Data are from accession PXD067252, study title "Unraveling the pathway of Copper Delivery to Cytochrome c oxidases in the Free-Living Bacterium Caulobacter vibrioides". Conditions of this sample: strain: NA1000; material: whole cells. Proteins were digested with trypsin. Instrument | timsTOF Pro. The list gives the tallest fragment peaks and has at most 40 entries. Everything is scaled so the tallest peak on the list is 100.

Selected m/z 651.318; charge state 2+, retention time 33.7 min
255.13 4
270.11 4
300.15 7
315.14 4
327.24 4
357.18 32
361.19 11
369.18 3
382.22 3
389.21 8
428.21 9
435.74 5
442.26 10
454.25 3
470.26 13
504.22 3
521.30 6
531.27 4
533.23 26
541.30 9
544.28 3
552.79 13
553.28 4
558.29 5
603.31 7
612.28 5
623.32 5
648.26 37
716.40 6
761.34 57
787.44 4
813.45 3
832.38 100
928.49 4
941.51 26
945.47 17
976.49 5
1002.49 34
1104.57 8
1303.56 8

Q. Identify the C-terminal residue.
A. Arginine (R).

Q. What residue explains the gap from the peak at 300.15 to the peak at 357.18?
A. Here the gap is 57.03, a match for glycine (G) with its residue mass of 57.02.

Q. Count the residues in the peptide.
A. The peptide is 13 residues long.

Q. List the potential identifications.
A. ADIGIALDGDADR (confidence 99%)

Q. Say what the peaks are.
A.
* 361.19 = y(3)
* 533.23 = y(5)
* 648.26 = y(6)
* 761.34 = y(7)
* 832.38 = y(8)
* 945.47 = y(9)
* 1002.49 = y(10)
* 558.29 = y(11)^2+
* 300.15 = b(3)
* 357.18 = b(4)
* 470.26 = b(5)
* 541.30 = b(6)
* 442.26 = a(5)

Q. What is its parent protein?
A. Phosphoglucosamine mutase (glmM, B8GXK7), residues 238 to 250.